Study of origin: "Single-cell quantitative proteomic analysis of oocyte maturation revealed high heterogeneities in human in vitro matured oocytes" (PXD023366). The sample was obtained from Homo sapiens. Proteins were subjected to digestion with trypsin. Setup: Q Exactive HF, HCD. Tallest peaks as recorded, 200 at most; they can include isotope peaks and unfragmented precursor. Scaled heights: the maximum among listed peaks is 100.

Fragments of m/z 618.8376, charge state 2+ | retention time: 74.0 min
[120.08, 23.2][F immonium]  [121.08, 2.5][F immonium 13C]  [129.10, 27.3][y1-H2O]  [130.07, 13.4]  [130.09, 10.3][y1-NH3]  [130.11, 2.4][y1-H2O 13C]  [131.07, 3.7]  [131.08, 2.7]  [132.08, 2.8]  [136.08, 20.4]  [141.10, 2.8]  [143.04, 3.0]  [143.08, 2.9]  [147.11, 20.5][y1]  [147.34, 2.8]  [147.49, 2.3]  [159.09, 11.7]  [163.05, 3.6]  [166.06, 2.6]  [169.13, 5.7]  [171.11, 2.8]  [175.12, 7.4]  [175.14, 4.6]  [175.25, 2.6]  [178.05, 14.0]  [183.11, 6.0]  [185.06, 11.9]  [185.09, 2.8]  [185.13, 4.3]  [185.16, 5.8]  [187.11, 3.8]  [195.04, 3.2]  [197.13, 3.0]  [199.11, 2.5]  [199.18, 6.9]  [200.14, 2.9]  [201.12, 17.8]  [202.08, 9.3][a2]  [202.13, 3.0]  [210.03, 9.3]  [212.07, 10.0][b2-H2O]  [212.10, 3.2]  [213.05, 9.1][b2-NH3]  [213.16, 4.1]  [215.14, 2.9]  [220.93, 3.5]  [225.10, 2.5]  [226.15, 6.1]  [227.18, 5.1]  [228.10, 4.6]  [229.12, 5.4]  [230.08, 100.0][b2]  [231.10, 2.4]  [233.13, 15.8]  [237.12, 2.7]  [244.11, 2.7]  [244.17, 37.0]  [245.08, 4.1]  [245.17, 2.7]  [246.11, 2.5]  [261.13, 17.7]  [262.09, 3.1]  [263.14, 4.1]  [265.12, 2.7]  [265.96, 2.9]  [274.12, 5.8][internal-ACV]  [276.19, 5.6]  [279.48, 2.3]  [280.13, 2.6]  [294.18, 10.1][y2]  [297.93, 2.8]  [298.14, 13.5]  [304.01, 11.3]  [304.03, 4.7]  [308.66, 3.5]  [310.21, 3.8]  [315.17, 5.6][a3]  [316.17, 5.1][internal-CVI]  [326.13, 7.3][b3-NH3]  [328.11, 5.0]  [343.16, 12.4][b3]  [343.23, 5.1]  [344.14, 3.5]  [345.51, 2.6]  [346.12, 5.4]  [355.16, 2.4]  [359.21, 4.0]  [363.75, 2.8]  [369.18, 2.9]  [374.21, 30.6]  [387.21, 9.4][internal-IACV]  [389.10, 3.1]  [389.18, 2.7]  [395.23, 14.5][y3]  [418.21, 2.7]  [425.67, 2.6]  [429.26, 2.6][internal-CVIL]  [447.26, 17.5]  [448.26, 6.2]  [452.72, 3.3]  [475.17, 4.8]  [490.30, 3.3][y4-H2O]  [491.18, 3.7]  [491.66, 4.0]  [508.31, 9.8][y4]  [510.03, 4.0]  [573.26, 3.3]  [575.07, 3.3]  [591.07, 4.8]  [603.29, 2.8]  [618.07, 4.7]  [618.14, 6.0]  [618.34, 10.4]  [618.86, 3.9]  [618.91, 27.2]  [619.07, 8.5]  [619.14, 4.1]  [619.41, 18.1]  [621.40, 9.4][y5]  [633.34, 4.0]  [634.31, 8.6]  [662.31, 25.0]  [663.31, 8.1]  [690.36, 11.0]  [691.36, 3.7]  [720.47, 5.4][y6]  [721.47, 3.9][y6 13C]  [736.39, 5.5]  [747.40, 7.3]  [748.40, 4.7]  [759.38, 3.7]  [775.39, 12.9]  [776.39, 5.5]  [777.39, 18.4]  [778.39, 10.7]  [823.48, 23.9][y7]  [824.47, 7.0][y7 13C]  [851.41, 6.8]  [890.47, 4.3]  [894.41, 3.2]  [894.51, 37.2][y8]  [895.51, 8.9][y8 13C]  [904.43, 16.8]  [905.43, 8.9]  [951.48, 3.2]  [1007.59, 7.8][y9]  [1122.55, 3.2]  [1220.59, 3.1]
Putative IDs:
  DNIACVILTFK - 0.99
Molecular formula: C56H93N13O16S; Precursor mass error: +1.8 ppm; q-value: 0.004; Order not fixed by the main ion series: D1-N2